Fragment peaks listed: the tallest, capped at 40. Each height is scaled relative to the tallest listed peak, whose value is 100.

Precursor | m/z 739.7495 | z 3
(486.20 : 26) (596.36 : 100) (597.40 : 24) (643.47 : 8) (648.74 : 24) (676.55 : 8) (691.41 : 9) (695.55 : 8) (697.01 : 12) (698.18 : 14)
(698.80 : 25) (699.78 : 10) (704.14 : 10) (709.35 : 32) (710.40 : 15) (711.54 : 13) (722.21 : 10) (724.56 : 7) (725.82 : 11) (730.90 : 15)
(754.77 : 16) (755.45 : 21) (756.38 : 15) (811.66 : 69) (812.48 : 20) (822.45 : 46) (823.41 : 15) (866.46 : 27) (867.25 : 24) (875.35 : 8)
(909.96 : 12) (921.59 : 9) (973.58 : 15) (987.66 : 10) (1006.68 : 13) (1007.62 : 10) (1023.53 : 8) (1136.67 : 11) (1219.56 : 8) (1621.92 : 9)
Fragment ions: y6 at 596.36, y7 +I at 709.35, y8 +I at 822.45, y9 +V at 921.59, y13++ at 676.55, y14++ +V at 725.82, y19++ at 987.66, b4 at 486.20, b12++ at 648.74, b13++ +V at 698.80, b14++ +I at 754.77, b15 +I at 1621.92, b15++ at 811.66, b19++ at 973.58, y7-H2O at 691.41, b8 or y17++ at 866.46, y6 M+1 at 597.40, y7 M+1 at 710.40, y8 M+1 at 823.41
Possible sequences: {"DQLEPALVGMELVIIPAGVPR": 0.90}
Formula: C100H169N25O29S; Precursor error: +1.3 ppm; Intensity explained: 66%; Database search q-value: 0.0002; Taxon: Ceratopteris richardii; Observed mass: 2216.227 Da; Residues whose order the peaks leave open: D1-Q2, L3-E4, P5-L7, G9-L12, P16-V19, P20-R21

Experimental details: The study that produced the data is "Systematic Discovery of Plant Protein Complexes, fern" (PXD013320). Organism: Ceratopteris richardii. Sample details: run type: fraction series; material: frond extract; extract: native extract, size exclusion chromatography. Cleavage enzyme: trypsin. Spectrometer: Orbitrap Fusion. Low-resolution MS/MS; allow 0.5 m/z on fragment masses.